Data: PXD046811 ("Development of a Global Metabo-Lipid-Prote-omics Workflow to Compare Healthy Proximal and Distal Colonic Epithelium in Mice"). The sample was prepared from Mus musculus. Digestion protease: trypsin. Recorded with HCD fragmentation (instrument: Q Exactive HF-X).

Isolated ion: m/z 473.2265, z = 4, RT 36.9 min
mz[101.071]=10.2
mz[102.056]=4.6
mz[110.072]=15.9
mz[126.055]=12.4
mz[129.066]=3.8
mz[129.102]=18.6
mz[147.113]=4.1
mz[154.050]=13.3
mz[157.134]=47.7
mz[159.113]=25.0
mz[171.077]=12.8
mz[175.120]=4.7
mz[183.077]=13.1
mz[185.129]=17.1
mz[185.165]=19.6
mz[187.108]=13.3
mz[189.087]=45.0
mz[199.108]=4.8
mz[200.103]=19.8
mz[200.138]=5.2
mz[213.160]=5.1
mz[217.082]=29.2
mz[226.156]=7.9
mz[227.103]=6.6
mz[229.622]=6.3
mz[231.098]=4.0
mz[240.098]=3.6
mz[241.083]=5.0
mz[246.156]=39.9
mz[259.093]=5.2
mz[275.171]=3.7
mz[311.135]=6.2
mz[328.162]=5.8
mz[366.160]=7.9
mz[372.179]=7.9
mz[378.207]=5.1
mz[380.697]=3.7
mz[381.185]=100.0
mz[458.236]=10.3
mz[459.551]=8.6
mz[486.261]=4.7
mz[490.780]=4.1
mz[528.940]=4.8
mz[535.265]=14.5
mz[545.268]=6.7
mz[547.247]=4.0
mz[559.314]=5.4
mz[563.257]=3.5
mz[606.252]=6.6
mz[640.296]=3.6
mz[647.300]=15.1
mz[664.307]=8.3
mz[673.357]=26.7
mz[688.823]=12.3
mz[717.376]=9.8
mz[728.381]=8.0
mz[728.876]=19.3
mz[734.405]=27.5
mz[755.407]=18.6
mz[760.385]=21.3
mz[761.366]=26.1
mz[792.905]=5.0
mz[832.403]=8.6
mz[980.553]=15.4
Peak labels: 606.252 (y5), 547.247 (y9++), 640.296 (y11++), 688.823 (y12++), 459.551 (y12+++), 185.129 (b2), 157.134 (a2), 102.056 (immonium E), 110.072 (immonium H)
Top candidate: AIEEAPSVHHVNPSC[+57.0215]KD
Conf.: 0.90
Close rivals: none found
Modified residues: carbamidomethylation on C15; Mass error: +1.7 ppm; Backbone bonds with an ion: 5 of 16; Order not shown by the fragments: A1-I2, E3-A5, S7-V8, H9-N12, P13-D17